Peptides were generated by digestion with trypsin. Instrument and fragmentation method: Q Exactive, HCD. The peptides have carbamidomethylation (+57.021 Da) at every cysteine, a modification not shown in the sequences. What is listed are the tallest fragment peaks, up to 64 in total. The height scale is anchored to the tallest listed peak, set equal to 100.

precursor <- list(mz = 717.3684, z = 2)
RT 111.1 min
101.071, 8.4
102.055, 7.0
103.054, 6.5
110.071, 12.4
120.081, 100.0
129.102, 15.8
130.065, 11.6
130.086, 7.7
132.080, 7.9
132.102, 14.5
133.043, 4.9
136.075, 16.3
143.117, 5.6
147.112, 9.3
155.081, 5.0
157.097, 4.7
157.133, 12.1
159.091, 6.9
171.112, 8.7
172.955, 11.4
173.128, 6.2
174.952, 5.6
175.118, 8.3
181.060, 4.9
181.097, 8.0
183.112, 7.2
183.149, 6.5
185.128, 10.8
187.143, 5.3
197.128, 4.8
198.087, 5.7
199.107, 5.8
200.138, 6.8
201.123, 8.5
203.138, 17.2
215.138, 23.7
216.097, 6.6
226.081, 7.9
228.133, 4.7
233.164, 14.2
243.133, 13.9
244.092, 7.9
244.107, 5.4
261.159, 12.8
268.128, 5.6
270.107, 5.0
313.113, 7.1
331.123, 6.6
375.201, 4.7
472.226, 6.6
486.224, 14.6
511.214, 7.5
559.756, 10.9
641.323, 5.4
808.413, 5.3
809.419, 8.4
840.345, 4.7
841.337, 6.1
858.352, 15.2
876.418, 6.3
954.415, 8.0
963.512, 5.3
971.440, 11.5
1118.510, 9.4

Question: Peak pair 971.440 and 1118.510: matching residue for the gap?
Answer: With a residue mass of 147.068, phenylalanine (F) matches the gap of 147.070.

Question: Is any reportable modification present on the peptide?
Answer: Negative.

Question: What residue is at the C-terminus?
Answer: Leucine or isoleucine, symbol L/I.

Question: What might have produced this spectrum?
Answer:
1. QDSPTSQNIFLAL, probability 99%

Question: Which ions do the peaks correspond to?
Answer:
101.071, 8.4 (a(1))
102.055, 7.0 (?)
103.054, 6.5 (?)
110.071, 12.4 (?)
120.081, 100.0 (Imm-F)
129.102, 15.8 (?)
130.065, 11.6 (?)
130.086, 7.7 (?)
132.080, 7.9 (?)
132.102, 14.5 (y(1))
133.043, 4.9 (?)
136.075, 16.3 (?)
143.117, 5.6 (?)
147.112, 9.3 (?)
155.081, 5.0 (?)
157.097, 4.7 (?)
157.133, 12.1 (?)
159.091, 6.9 (?)
171.112, 8.7 (?)
172.955, 11.4 (?)
173.128, 6.2 (?)
174.952, 5.6 (?)
175.118, 8.3 (?)
181.060, 4.9 (?)
181.097, 8.0 (?)
183.112, 7.2 (?)
183.149, 6.5 (?)
185.128, 10.8 (y(2)-H2O)
187.143, 5.3 (?)
197.128, 4.8 (?)
198.087, 5.7 (?)
199.107, 5.8 (?)
200.138, 6.8 (?)
201.123, 8.5 (?)
203.138, 17.2 (y(2))
215.138, 23.7 (?)
216.097, 6.6 (a(2))
226.081, 7.9 (b(2)-H2O)
228.133, 4.7 (?)
233.164, 14.2 (?)
243.133, 13.9 (?)
244.092, 7.9 (b(2))
244.107, 5.4 (?)
261.159, 12.8 (?)
268.128, 5.6 (?)
270.107, 5.0 (?)
313.113, 7.1 (b(3)-H2O)
331.123, 6.6 (b(3))
375.201, 4.7 (int(NIF))
472.226, 6.6 (?)
486.224, 14.6 (?)
511.214, 7.5 (b(5)-H2O)
559.756, 10.9 (?)
641.323, 5.4 (int(PTSQNI))
808.413, 5.3 (?)
809.419, 8.4 (?)
840.345, 4.7 (b(8)-H2O)
841.337, 6.1 (b(8)-NH3)
858.352, 15.2 (b(8))
876.418, 6.3 (?)
954.415, 8.0 (b(9)-NH3)
963.512, 5.3 (?)
971.440, 11.5 (b(9))
1118.510, 9.4 (b(10))

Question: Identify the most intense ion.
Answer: The ion Imm-F gives the peak at m/z 120.081; it corresponds to the immonium ion of phenylalanine.